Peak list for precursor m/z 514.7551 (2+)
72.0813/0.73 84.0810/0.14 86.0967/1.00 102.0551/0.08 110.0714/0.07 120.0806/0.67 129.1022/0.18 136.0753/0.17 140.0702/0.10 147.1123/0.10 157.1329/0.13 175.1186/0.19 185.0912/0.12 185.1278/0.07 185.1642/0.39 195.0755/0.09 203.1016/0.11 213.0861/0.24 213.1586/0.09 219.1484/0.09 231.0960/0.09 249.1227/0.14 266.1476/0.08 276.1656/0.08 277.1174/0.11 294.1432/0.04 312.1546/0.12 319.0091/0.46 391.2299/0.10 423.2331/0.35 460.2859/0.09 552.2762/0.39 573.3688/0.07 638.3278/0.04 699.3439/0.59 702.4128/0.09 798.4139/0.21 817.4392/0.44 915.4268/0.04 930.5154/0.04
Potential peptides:
1) ETVFEFTR (secure)
Monoisotopic mass: 1027.4975 Da; Mass error: -1.8 ppm; Backbone bonds with an ion: 6 of 7; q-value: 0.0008
Explained peaks: [(175.12, "y1"), (276.17, "y2"), (423.23, "y3"), (552.28, "y4"), (699.34, "y5"), (798.41, "y6"), (231.10, "b2"), (213.09, "b2-18"), (312.15, "b3-18"), (102.06, "a1"), (203.10, "a2"), (249.12, "internal FT"), (277.12, "internal FE"), (72.08, "imm. V"), (120.08, "imm. F")]

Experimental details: Species of origin: Saccharomyces cerevisiae. Sample details: strain: BY4741; material: cells; genotype: NAT3-protein A tagged; treatment: bait Nat3p (NatB); extract: IgG affinity purification of translating ribosomes (sel-TRAP). Digestion enzyme: trypsin. MS2 spectra: HCD, acquired on Q Exactive.